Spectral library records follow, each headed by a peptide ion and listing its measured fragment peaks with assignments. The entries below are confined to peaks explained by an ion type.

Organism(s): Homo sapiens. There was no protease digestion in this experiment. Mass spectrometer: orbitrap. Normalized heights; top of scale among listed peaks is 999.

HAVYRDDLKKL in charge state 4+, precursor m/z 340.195
[
132.102:464 "y1"
136.076:999 "immonium Y"
181.109:480 "a2"
209.104:993 "b2"
251.193:79 "y4(2+)"
260.197:85 "y2"
290.162:314 "b3-H2O"
308.173:460 "b3"
388.293:144 "y3"
429.199:112 "b7(2+)"
]
Confidence: 0.99

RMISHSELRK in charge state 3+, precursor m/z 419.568
[
110.072:297 "immonium H"
129.102:104 "y1-H2O"
130.086:30 "y1-NH3"
147.113:26 "y1"
288.148:14 "b2"
304.160:48 "b5-H2O(2+)"
316.690:29 "y5(2+)"
347.676:21 "b6-H2O(2+)"
373.238:18 "a3"
376.213:12 "y6-H2O(2+)"
385.219:33 "y6(2+)"
401.232:53 "b3"
416.298:77 "y3"
421.203:20 "b7(2+)"
460.270:18 "a4"
470.254:91 "b4-H2O"
488.264:204 "b4"
545.339:76 "y4"
555.797:26 "b9(2+)"
597.328:214 "a5"
615.344:18 "y5-NH3"
625.322:138 "b5"
632.372:340 "y5"
712.357:45 "b6"
1093.562:32 "b9-NH3"
1110.582:356 "b9"
1256.687:999 "precursor"
]
Confidence: 0.99